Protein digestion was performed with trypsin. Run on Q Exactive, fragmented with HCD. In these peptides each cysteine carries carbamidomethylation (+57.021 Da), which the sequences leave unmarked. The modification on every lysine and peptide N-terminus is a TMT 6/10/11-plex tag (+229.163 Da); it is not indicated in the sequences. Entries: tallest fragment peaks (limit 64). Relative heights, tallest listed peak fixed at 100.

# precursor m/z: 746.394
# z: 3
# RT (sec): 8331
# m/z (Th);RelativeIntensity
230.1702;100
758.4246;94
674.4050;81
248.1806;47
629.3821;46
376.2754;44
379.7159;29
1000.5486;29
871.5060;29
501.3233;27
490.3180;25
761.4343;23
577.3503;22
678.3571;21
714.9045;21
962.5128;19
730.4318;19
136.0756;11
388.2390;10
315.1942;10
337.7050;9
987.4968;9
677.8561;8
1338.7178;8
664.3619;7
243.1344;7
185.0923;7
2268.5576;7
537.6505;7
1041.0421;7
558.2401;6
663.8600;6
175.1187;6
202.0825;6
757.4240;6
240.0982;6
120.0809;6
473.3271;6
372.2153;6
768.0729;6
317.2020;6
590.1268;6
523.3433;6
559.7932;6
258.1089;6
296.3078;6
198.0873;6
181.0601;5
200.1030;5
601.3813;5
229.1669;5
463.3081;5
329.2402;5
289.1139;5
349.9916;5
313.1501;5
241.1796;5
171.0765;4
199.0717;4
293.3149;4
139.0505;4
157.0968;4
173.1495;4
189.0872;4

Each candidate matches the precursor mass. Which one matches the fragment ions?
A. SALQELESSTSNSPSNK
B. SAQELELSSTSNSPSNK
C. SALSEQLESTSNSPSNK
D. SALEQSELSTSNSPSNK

A. Compare the matched b and y ions: 14 for A, 11 for B, 10 for C and 11 for D.

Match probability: 99%
Peak assignments: 376.2754: y1, 490.3180: y2, 577.3503: y3, 674.4050: y4, 337.7050: y4++, 761.4343: y5, 962.5128: y7, 317.2020: b1, 388.2390: b2, 501.3233: b3, 629.3821: b4, 758.4246: b5, 871.5060: b6, 1000.5486: b7, 372.2153: y5-H2O++, 473.3271: a3, 730.4318: a5, 157.0968: internal SP-CO, 171.0765: internal ST-H2O, 185.0923: internal SP, 189.0872: internal ST, 202.0825: internal SN, 240.0982: internal QE-H2O, 243.1344: internal EL, 258.1089: internal QE, 289.1139: internal SNS, 230.1702: intact tag